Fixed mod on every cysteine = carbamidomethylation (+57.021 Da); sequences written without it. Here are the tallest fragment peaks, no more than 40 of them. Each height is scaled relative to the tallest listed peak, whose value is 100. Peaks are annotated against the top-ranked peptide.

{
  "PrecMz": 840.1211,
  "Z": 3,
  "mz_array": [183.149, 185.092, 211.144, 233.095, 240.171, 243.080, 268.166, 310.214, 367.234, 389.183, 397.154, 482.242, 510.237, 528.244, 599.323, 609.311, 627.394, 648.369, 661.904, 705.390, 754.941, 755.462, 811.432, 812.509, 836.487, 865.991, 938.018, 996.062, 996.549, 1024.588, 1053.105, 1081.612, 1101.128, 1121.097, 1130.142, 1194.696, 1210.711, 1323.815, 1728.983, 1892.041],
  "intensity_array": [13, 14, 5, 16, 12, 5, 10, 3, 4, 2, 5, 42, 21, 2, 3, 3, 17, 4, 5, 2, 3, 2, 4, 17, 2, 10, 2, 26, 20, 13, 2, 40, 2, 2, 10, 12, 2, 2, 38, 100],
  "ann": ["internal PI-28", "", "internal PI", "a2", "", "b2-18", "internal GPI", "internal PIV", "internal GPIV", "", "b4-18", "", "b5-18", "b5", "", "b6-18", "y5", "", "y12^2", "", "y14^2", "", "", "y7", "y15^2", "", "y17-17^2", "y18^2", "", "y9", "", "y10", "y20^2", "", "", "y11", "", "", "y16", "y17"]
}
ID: EMGPIVYGYSVKIGPDGKPQVRK (99%)
Formula: C114H184N30O32S | Calculated monoisotopic mass: 2517.3414 Da | Bond coverage: 12 of 22 | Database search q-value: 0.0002 | Organism: Nitrososphaera viennensis | Residues the ladder does not order: E1-G3, P4-I5, S10-V11, P15-D16, G17-K18, P19-K23

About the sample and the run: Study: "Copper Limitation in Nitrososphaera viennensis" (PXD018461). Species: Nitrososphaera viennensis EN76. The sample: strain: EN76; material: cells; treatment: copper limitation (TETA chelator); time: 13 days; extract: TRIzol protein extract. Proteins were digested with trypsin. Spectra were acquired on Q Exactive Plus. These are deconvoluted peaks, so an ion of higher charge, the precursor included, can appear at its 1+ m/z.